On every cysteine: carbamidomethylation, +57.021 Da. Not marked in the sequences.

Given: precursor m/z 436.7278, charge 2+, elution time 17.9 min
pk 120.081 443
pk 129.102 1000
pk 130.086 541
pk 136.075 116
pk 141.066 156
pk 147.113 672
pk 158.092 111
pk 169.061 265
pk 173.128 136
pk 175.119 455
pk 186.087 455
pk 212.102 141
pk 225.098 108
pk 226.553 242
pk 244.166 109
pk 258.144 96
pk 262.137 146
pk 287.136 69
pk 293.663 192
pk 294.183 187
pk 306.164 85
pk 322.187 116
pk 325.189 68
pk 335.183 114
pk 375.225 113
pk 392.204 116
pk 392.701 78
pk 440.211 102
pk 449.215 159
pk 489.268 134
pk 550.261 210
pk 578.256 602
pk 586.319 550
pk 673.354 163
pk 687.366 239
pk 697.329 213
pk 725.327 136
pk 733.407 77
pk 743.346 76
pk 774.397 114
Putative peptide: ANTPNLDK, probability 0.99
Modifications: none | Elemental formula: C36H61N11O14 | Error: +1.3 ppm | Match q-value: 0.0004 | Protein: Probable 2,3-bisphosphoglycerate-independent phosphoglycerate mutase (apgM, H9UC07) | Measured neutral mass: 871.441 Da | Stretches of unproven order: A1-N2
Marked peaks: y1 at 147.11; y2 at 262.14; y3 at 375.23; y4 at 489.27; y5 at 586.32; y5 2+ at 293.66; y6 at 687.37; b2 at 186.09; b3 at 287.14; y1-H2O at 129.10; y1-NH3 at 130.09; y6-H2O 2+ at 335.18; y7-H2O 2+ at 392.20; b2-NH3 at 169.06; a2 at 158.09; internal-PN at 212.10; internal-PNL at 325.19; internal-PNLD at 440.21

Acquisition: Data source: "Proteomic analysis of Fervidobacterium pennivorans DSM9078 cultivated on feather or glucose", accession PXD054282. Material from Fervidobacterium pennivorans DSM 9078 was analysed. Experimental condition: strain: DSM 9078; genome: CP003260. Enzyme: trypsin. The experiment used Orbitrap Exploris 480 as its mass spectrometer.